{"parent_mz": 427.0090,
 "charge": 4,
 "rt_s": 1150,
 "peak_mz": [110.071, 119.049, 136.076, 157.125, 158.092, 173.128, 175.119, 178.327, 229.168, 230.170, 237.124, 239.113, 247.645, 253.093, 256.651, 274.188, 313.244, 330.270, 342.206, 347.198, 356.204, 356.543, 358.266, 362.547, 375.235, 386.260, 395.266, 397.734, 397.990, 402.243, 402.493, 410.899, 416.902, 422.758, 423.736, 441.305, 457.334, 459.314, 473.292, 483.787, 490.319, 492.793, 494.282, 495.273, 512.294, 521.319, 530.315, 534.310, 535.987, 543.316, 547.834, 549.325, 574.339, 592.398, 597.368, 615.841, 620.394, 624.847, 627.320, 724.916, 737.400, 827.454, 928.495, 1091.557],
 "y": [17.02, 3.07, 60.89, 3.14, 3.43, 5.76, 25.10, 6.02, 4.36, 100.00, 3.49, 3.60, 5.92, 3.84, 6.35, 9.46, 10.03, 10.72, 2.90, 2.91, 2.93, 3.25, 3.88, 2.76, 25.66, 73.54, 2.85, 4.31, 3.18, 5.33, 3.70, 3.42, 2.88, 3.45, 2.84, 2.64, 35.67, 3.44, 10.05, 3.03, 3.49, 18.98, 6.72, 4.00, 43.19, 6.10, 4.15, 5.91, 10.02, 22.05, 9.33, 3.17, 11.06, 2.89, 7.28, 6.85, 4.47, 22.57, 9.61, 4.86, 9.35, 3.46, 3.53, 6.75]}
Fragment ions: 230.17 is whole tag | 136.08 is imm(Y) | 512.29 is y4 | 457.33 is b2 | 375.24 is y3 | 175.12 is y1 | 624.85 is y8++ | 543.32 is y7++ | 492.79 is y6++ | 110.07 is imm(H) | 574.34 is int. TK[TMT6plex]D | 473.29 is int. K[TMT6plex]D | 535.99 is y9+++ | 627.32 is y5 | 274.19 is y2 | 737.40 is int. YTK[TMT6plex]D | 597.37 is b6++ | 615.84 is y8-H2O++ | 494.28 is y4-H2O | 256.65 is y4++ | 247.65 is y4-H2O++ | 534.31 is y7-H2O++ | 402.24 is y9++++ | 620.39 is b3 | 229.17 is b2++ | 253.09 is int. DH | 402.49 is y9++++ 13C | 239.11 is int. HT | 459.31 is int. TK[TMT6plex] | 158.09 is y1-NH3 | 483.79 is y6-H2O++ | 592.40 is a3 | 416.90 is y8+++ | 362.55 is y7+++ | 441.31 is int. TK[TMT6plex]-H2O
Call: VK[TMT6plex]YTK[TMT6plex]DHTVR - 99%
Mods: a TMT 6/10/11-plex tag on K2 and a TMT 6/10/11-plex tag on K5 | Theoretical neutral mass: 1704.0088 Da | Mass error: -1.1 ppm | Share of listed intensity explained: 72% | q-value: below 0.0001 | Taxon: Homo sapiens | Neutral mass: 1704.007 Da | Order not fixed by the main ion series: none

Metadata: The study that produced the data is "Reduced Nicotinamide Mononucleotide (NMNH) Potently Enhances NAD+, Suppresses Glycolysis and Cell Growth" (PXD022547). Material from Homo sapiens was analysed. Proteins were subjected to digestion with trypsin. Instrument: Orbitrap Fusion Lumos; fragmentation: HCD.